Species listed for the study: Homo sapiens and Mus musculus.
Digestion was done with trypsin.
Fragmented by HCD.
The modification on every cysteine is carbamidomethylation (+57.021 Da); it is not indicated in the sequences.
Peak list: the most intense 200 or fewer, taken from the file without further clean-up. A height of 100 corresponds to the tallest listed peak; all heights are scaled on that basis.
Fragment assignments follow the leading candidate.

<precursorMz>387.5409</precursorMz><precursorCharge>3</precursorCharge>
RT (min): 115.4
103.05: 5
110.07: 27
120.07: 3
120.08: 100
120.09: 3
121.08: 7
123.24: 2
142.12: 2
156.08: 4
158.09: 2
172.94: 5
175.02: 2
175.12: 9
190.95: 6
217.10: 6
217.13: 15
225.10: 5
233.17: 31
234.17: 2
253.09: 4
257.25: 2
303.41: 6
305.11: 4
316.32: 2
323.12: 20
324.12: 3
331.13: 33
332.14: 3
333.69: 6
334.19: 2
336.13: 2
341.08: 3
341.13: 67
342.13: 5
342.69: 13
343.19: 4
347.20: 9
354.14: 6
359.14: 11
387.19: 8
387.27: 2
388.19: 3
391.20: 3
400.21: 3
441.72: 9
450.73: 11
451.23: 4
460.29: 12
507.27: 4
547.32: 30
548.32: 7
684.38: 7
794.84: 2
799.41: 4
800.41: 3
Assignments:
175.12,y1
347.20,y3
460.29,y4
547.32,y5
684.38,y6
342.69,y6^2
799.41,y7
400.21,y7^2
450.73,y8^2
507.27,y9^2
158.09,y1-17
333.69,y6-18^2
391.20,y7-18^2
441.72,y8-18^2
233.17,a2
225.10,int HS
253.09,int DH
336.13,int TDH-18
354.14,int TDH
110.07,Imm-H
120.08,Imm-F
121.08,Imm-F+i
234.17,a2+i
334.19,y6-18^2+i
343.19,y6^2+i
451.23,y8^2+i
548.32,y5+i
800.41,y7+i
Candidate: FITDHSITAR
P(correct): 99%
Mods: none | Monoisotopic mass: 1159.5986 Da | Error: +2.0 ppm | Cleavages seen: 8 of 9 | Measured neutral mass: 1159.601 Da